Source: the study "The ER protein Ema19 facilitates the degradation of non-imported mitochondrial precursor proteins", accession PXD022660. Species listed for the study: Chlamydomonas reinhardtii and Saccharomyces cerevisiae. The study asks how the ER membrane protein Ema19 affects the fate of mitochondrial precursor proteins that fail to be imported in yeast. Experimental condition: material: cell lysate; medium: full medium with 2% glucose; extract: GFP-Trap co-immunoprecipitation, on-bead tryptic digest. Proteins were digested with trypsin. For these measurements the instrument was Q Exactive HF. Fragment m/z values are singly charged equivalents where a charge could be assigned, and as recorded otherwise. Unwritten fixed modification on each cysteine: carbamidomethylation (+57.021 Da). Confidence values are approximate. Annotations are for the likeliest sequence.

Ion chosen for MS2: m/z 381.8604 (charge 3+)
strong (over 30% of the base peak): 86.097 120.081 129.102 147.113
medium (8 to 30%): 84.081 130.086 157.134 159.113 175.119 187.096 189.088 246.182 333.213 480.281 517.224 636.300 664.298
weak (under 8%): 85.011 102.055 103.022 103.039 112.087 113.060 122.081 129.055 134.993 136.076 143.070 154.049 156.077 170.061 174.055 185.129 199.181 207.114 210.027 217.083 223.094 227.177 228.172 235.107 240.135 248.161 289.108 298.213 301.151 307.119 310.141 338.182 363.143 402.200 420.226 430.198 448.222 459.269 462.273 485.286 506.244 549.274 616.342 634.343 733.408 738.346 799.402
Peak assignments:
m/z 147.113: y1 +K
m/z 246.182: y2 +V
m/z 333.213: y3 +S
m/z 480.281: y4 +F
m/z 799.402: y7 +GDF
m/z 217.083: b2 +SE
m/z 402.200: b4 +KG
m/z 517.224: b5 +D
m/z 664.298: b6 +F
m/z 129.102: y1-H2O
m/z 130.086: y1-NH3
m/z 228.172: y2-H2O
m/z 462.273: y4-H2O
m/z 189.088: a2
m/z 636.300: a6
m/z 207.114: int(FS-CO)
m/z 235.107: int(FS)
m/z 301.151: int(KGD)
m/z 448.222: int(KGDF)
m/z 84.081: imm. K-NH3
m/z 102.055: imm. E
m/z 120.081: imm. F
Best match: SEKGDFFSVK
Chance of being right: 99%
Mods: none
Error: -1.2 ppm
Share of listed intensity explained: 61%
Cleavages seen: 8 of 9
From protein: Replication factor A protein 1 (RFA1, P22336)
Location: 461-470
Species: Saccharomyces cerevisiae
Order taken from the database: S1-E2